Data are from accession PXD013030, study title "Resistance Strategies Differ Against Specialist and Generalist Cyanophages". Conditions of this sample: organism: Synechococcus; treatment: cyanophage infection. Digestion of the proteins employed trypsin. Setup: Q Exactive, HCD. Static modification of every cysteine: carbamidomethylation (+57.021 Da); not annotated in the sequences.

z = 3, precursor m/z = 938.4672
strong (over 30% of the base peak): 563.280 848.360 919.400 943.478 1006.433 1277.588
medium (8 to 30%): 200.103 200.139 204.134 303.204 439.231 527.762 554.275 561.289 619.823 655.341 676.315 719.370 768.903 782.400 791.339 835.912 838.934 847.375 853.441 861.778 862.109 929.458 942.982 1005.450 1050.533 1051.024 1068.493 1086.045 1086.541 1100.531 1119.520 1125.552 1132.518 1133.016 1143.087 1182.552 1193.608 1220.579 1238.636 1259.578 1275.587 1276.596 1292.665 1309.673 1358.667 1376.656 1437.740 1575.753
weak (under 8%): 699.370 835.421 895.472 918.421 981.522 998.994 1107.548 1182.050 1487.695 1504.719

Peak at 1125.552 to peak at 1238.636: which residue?
That is a gap of 113.084, so it matches leucine or isoleucine (L/I) (residue mass 113.084).

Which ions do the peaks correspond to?
204.134 y2 | 303.204 y3 | 561.289 y5 | 676.315 y6 | 791.339 y7 | 848.360 y8 | 919.400 y9 | 1006.433 y10 | 1119.520 y11 | 1277.588 y13 | 1376.656 y14 | 1504.719 y15 | 1575.753 y16 | 853.441 b8 | 527.762 b10²⁺ | 1125.552 b11 | 563.280 b11²⁺ | 1238.636 b12 | 619.823 b12²⁺ | 1309.673 b13 | 655.341 b13²⁺ | 1437.740 b14 | 719.370 b14²⁺ | 768.903 b15²⁺ | 1259.578 y13-H2O | 1487.695 y15-NH3 | 835.912 y17-H2O²⁺ | 439.231 b4-H2O | 1107.548 b11-H2O | 554.275 b11-H2O²⁺ | 838.934 b17-H2O²⁺ | 895.472 b18-H2O²⁺ | 200.103 internal QA | 200.139 internal AK

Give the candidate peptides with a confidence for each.
EQAKPIADSNAIAQVGTISAGN(+0.98)DEEVGK - 0.98

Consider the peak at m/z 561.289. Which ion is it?
m/z 561.289 is y5: the last 5 residues (EEVGK), charge 1+.